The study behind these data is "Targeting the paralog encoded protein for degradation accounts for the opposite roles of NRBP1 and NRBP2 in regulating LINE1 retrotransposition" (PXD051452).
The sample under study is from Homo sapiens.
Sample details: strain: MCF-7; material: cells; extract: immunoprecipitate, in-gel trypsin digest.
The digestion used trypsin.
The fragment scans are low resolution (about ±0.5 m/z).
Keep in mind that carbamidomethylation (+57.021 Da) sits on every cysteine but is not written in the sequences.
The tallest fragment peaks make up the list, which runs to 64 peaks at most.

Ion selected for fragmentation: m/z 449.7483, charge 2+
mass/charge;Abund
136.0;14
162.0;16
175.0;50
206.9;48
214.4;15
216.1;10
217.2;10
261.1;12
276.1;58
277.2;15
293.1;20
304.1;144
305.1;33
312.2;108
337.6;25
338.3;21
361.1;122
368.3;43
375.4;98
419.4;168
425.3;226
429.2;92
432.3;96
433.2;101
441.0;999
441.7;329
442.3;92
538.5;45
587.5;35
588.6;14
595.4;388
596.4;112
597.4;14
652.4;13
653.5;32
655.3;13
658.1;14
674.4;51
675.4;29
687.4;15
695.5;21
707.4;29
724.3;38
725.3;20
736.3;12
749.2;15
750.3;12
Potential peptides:
  [+26.0157]-YNGLIHR	favoured, 75%
Explained peaks: 175.0 y1 +R | 312.2 y2 +H | 425.3 y3 +I | 538.5 y4 +L | 595.4 y5 +G | 304.1 b2 +[+26.0157]-YN | 361.1 b3 +G | 724.3 b6 +LIH | 707.4 b6-NH3 | 276.1 a2 | 441.0 precursor-H2O++ | 441.7 precursor-NH3++ | 596.4 y5 13C | 725.3 b6 13C